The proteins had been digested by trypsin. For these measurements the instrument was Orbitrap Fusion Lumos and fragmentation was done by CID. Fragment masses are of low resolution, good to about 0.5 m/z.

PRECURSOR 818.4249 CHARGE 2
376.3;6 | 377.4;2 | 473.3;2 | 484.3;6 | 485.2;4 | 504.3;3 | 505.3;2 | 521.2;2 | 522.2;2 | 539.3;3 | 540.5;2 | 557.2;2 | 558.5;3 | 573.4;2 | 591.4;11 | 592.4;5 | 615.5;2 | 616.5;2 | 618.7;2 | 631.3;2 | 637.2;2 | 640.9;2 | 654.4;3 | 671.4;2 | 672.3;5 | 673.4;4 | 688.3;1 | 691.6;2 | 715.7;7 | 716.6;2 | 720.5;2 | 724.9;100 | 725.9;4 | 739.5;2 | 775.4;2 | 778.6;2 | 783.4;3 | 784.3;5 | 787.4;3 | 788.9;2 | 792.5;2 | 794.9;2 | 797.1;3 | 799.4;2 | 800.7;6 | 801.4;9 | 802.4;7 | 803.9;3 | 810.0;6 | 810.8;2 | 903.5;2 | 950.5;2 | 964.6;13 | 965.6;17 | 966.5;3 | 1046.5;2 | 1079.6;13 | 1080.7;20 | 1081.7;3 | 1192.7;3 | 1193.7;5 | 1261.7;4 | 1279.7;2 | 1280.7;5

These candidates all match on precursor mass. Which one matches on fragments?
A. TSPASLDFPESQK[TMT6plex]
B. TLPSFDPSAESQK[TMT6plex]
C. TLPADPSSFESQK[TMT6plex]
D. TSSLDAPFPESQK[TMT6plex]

A
Matched b and y ions by option: 12 for A, 4 for B, 5 for C and 7 for D.

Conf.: almost certain
Annotation: 376.3 is y1, 377.4 is y1 isotope, 504.3 is y2, 539.3 is b6-H2O, 591.4 is y3, 592.4 is y3 isotope, 654.4 is b7-H2O, 672.3 is b7, 720.5 is y4, 724.9 is y11^2+, 801.4 is b8-H2O, 964.6 is y6, 1079.6 is y7, 1192.7 is y8, 1261.7 is y9-H2O